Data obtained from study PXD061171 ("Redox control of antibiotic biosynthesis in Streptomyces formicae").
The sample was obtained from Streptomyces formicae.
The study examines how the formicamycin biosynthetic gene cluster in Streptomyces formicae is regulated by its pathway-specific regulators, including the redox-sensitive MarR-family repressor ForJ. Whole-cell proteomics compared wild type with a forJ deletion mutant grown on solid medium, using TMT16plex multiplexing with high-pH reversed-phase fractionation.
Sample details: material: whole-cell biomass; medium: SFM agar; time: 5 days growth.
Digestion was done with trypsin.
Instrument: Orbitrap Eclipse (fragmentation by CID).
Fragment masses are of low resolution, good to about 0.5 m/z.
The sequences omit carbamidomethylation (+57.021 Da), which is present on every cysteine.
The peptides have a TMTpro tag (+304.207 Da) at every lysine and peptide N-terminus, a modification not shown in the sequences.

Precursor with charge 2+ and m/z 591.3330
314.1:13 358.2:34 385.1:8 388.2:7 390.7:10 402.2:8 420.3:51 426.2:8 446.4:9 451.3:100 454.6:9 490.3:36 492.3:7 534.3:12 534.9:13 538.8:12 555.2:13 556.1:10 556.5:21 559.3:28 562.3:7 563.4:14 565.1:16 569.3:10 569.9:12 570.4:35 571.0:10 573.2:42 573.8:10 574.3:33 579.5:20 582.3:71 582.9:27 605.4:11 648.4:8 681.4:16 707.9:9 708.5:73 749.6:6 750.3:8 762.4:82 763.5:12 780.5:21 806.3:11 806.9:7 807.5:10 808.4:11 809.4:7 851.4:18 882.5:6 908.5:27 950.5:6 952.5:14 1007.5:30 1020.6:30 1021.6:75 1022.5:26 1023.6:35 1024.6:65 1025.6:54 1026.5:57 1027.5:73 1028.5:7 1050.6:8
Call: DNFVAGVR
How sure: 0.99
Modifications: only the fixed ones | Elemental formula: C46[13C]7H85N13[15N]2O15 | Calculated monoisotopic mass: 1180.6525 Da | Intensity explained: 23% | Bonds covered: 7 of 7 | Species: Streptomyces formicae | Precursor neutral mass: 1180.651 Da | Stretches of unproven order: none
Ion assignments: y4+ (402.2), y6+ +FV (648.4), y7+ +N (762.4), b1+ +D (420.3), b2+ +N (534.3), b3+ +F (681.4), b4+ +V (780.5), b5+ +A (851.4), b6+ +G (908.5), b7+ +V (1007.5), precursor-H2O++ (582.3), y7+ isotope (763.5)